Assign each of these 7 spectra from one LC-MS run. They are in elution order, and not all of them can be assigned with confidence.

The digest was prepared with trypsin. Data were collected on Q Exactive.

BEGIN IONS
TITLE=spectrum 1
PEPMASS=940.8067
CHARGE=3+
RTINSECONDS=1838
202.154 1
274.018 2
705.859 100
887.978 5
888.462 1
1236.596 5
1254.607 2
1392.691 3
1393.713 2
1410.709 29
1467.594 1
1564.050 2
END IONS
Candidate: no confident match

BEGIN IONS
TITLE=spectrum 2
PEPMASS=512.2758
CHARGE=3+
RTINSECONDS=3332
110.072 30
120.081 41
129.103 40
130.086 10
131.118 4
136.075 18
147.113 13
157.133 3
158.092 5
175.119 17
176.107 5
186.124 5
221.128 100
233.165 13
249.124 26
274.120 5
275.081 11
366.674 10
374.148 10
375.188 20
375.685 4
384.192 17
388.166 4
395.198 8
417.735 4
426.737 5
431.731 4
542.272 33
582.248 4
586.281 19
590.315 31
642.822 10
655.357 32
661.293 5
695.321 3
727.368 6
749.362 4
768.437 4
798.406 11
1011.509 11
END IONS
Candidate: HNK[Carbamidomethyl]TQTILFYGR (less likely); or [Carbamidomethyl]-HNKTQTILFYGR (less likely); or H[Carbamidomethyl]NKTQTILFYGR (less likely)
Matched peaks for the leading candidate: F immonium at 120.081; y4 at 542.272; y5 at 655.357; H immonium at 110.072; b6-H2O²⁺ at 375.188; Y immonium at 136.075; y1 at 175.119; b6²⁺ at 384.192; y3 at 395.198; y7-NH3²⁺ at 426.737; y1-NH3 at 158.092; y6 at 768.437; b6-H2O at 749.362; b7-H2O²⁺ at 431.731

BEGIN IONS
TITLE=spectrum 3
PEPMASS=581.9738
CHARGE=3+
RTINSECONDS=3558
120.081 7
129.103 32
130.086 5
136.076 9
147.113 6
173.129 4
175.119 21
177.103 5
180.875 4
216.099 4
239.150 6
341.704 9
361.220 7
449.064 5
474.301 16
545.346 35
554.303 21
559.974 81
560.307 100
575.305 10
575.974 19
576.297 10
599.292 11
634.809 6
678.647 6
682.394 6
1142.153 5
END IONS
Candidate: VRDVINSM[Oxidation]EHAIVSR at M+2 (highly likely)
Matched peaks: p-CH4SO³⁺ 13C at 560.307; p-CH4SO³⁺ at 559.974; y5 at 545.346; y1 at 175.119; y4 at 474.301; b10²⁺ at 599.292; p-H2O³⁺ at 575.305; y6²⁺ at 341.704; b2-NH3²⁺ at 120.081; y3 at 361.220; y6 at 682.394; b11²⁺ at 634.809; b2-NH3 at 239.150; b3-H2O²⁺ at 177.103

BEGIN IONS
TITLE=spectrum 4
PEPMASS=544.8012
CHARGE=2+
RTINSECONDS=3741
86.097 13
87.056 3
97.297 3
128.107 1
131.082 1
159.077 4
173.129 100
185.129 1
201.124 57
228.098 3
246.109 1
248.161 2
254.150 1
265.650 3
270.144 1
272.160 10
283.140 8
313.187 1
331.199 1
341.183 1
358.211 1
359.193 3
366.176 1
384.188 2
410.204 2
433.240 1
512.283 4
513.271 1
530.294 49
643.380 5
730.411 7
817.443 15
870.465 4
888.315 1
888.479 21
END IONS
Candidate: SLASVLE[Carbamidomethyl]GQK (less likely); or SLASVLEGQK[Carbamidomethyl] (less likely)
Matched peaks for the leading candidate: a2 at 173.129; b2 at 201.124; y8 at 888.479; y7 at 817.443; L/I immonium at 86.097; b3 at 272.160; y6 at 730.411; int(AS) at 159.077; y8-H2O at 870.465; b4 at 359.193; int(LA) at 185.129; b4-H2O at 341.183; int(AS-CO) at 131.082; a4 at 331.199; b3-H2O at 254.150

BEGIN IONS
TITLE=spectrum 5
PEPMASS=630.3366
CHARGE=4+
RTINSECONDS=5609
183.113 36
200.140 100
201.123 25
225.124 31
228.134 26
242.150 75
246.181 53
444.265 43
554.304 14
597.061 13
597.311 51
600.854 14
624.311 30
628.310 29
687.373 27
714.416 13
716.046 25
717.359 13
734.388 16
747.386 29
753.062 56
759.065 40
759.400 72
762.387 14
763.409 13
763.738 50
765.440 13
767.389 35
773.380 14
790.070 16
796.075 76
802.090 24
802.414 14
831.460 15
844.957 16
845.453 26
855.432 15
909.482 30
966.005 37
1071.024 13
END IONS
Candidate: IQESKNQC[Carbamidomethyl]TQVVQERESLLVK at M+2 (highly likely)
Matched peaks: b2 at 242.150; y19³⁺ 13C at 759.400; y2 at 246.181; y19³⁺ at 759.065; y16²⁺ at 966.005; b2-NH3 at 225.124; y14²⁺ 13C at 845.453; y18³⁺ at 716.046; y14²⁺ at 844.957; y10²⁺ at 600.854; b18-NH3²⁺ at 1071.024; y12²⁺ at 714.416

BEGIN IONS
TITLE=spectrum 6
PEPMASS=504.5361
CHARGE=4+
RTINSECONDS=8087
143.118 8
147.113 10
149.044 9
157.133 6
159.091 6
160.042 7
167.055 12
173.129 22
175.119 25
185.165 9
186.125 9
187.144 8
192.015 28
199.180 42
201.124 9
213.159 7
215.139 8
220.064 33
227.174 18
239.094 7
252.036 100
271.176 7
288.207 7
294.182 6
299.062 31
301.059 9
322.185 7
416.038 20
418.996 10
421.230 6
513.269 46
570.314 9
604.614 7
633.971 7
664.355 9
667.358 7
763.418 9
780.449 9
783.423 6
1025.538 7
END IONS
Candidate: GKLSMFVLLPSHSKDNLK at M+1 (more likely than not)
Matched peaks: y9²⁺ at 513.269; y1 at 147.113; b7 at 763.418; b6 at 664.355; b2 at 186.125; y9 at 1025.538; y7²⁺ at 421.230

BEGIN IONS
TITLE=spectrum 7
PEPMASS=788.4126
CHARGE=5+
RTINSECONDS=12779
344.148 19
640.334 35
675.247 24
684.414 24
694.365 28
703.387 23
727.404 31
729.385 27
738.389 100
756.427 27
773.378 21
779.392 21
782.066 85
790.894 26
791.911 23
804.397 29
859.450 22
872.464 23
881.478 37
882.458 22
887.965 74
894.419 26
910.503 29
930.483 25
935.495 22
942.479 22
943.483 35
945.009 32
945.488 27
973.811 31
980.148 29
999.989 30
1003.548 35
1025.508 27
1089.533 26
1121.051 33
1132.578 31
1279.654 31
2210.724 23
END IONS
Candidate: VLETKWHLLQQQGLSGSQQGLEPVFEAC[Carbamidomethyl]LDQLRK at M+2 (less likely); or VLETKWHLLQQQGLSGSQQ[Deamidated]GLEPVFEAC[Carbamidomethyl]LDQLRK at M+1 (less likely); or VLETKWHLLQQQGLSGSQ[Deamidated]QGLEPVFEAC[Carbamidomethyl]LDQLRK at M+1 (less likely); or VLETKWHLLQ[Deamidated]QQGLSGSQQGLEPVFEAC[Carbamidomethyl]LDQLRK at M+1 (less likely)
Matched peaks for the leading candidate: y12²⁺ at 738.389; y15²⁺ at 887.965; b15²⁺ at 881.478; y8 at 1003.548; y10²⁺ at 640.334; y16-NH3²⁺ at 943.483; b17-NH3²⁺ at 945.009; y9 at 1132.578; y10 at 1279.654; y12-H2O²⁺ at 729.385; b15-H2O²⁺ at 872.464; b25³⁺ at 935.495; y14²⁺ at 859.450